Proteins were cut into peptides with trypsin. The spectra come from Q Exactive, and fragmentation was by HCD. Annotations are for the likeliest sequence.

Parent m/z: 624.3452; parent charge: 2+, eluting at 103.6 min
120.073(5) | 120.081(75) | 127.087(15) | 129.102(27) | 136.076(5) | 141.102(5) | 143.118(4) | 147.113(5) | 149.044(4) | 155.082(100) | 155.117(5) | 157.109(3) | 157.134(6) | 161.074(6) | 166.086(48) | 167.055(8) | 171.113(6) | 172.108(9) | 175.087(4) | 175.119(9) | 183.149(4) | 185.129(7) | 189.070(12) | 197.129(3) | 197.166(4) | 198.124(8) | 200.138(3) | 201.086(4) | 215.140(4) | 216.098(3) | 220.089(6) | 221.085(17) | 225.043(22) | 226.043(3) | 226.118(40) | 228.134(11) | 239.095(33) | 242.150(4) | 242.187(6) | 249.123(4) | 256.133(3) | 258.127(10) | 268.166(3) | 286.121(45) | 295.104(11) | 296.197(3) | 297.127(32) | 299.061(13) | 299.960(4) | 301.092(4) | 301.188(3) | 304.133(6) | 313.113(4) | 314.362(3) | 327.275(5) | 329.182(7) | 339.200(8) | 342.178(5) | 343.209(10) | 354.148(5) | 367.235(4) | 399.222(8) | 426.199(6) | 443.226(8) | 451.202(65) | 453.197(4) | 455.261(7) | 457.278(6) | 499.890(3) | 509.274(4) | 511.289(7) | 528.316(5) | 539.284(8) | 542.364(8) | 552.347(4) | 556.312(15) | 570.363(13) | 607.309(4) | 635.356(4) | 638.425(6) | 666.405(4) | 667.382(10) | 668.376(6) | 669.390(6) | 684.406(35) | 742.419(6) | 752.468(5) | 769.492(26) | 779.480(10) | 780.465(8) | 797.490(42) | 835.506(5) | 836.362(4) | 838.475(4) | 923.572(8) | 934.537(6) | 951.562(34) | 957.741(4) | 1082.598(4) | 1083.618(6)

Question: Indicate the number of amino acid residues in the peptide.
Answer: Residues: 12.

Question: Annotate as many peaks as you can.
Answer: 166.086 = y1+ +F; 297.127 = y2+ +M; 354.148 = y3+ +G; 451.202 = y4+ +P; 242.187 = b2+ +KL; 457.278 = b5+ +TGG; 570.363 = b6+ +L; 684.406 = b7+ +N; 797.490 = b8+ +I; 951.562 = b10+ +PG; 1082.598 = b11+ +M; 552.347 = b6-H2O+; 667.382 = b7-NH3+; 779.480 = b8-H2O+; 780.465 = b8-NH3+; 934.537 = b10-NH3+; 542.364 = a6+; 769.492 = a8+; 923.572 = a10+; 216.098 = internal-TGG; 228.134 = internal-GGL; 268.166 = internal-IPG; 286.121 = internal-PGM; 329.182 = internal-LTGG; 342.178 = internal-GGLN; 120.081 = F immonium

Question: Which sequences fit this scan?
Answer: {"KLTGGLNIPGMF": "99%"}